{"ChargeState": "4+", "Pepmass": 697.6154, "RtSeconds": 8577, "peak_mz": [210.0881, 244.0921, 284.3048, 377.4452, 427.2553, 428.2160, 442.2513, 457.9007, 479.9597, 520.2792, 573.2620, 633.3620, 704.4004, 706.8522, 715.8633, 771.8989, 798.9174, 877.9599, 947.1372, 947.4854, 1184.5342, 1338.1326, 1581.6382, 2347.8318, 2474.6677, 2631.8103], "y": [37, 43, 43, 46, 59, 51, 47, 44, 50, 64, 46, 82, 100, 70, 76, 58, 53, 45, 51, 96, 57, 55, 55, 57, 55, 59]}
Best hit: VKLDEFITHNMTLAQVNEAIELMK
Probability correct: 60%
Could also be: none found
Measured neutral mass: 2786.432 Da
Explained peaks:
  520.28 y4
  633.36 y5
  704.40 y6
  947.49 y8
  771.90 b13++
  706.85 b12-NH3++
  427.26 internal-AIEL
  428.22 internal-NEAI

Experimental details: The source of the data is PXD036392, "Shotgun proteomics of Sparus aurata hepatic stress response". The sample comes from Sparus aurata. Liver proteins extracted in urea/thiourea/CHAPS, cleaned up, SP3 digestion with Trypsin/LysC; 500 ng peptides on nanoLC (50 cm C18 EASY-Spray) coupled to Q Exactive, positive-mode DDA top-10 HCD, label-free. Recorded for this sample: material: liver; trial: net handling; time: 45 days. Protein digestion was performed with trypsin. Which instrument? Q Exactive.